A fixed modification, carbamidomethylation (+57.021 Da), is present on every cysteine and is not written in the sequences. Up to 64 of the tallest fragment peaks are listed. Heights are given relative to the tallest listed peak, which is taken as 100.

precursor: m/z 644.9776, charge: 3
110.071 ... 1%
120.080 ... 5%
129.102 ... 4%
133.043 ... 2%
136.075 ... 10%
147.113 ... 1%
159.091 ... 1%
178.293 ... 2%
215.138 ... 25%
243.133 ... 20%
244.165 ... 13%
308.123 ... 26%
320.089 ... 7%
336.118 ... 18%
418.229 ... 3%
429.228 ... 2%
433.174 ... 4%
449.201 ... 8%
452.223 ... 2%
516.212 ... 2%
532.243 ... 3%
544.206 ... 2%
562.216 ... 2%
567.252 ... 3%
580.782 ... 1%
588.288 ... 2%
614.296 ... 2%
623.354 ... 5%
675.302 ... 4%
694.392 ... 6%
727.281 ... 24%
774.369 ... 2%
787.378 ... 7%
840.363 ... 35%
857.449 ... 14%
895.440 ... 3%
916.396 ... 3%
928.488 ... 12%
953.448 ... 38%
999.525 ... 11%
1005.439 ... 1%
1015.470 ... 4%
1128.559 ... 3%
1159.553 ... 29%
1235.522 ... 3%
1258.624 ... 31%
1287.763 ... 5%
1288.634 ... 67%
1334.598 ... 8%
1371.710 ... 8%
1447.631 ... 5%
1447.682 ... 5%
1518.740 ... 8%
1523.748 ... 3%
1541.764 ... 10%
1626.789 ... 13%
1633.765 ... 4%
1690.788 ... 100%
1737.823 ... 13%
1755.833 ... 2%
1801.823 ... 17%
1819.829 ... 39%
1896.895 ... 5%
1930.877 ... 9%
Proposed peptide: IEGDM[Oxidation]IVCAAYAHELPK (prob. 0.99)
Molecular formula: C84H133N21O27S2; Theoretical neutral mass: 1931.9121 Da; Mass error: -0.6 ppm; Bonds covered: 15 of 16; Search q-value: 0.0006; From protein: Large ribosomal subunit protein uL18 (Rpl5, P47962); Species: Mus musculus; Neutral mass: 1931.911 Da; Order taken from the database: E14-L15
Peak annotations: y1 (147.113); y2 (244.165); y5 (623.354); y6 (694.392); y7 (857.449); y7++ (429.228); y8 (928.488); y9 (999.525); y10 (1159.553); y11 (1258.624); y12 (1371.710); y13 (1518.740); y14 (1633.765); y15 (1690.788); y16 (1819.829); b2 (243.133); b5 (562.216); b6 (675.302); b7 (774.369); b9 (1005.439); b13 (1447.631); y1-H2O (129.102); y15-CH4SO (1626.789); y16-CH4SO (1755.833); y16-H2O (1801.823); b5-H2O (544.206); b8-H2O (916.396); a2 (215.138); internal-GDM[Oxidation] (320.089); internal-GDM[Oxidation]I (433.174); Imm-H (110.071); Imm-C(cam) (133.043); Imm-Y (136.075)

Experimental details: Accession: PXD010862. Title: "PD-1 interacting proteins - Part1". In terms of species, the sample is from Mus musculus. Short-term expanded CD4+ T cells were lysed in n-dodecyl-β-maltoside buffer. Affinity purification was on Strep-Tactin beads with D-biotin elution, then tryptic digestion. Analysis was on an Orbitrap Fusion Lumos using DDA HCD for the spectral library and SWATH-MS for quantification. Experimental condition: material: CD4+ effector T cells; extract: Strep-Tactin affinity purification of PD-1 complexes. Cleavage enzyme: trypsin. The instrument used was Orbitrap Fusion Lumos. Note that fragments of known charge are reported as if singly charged.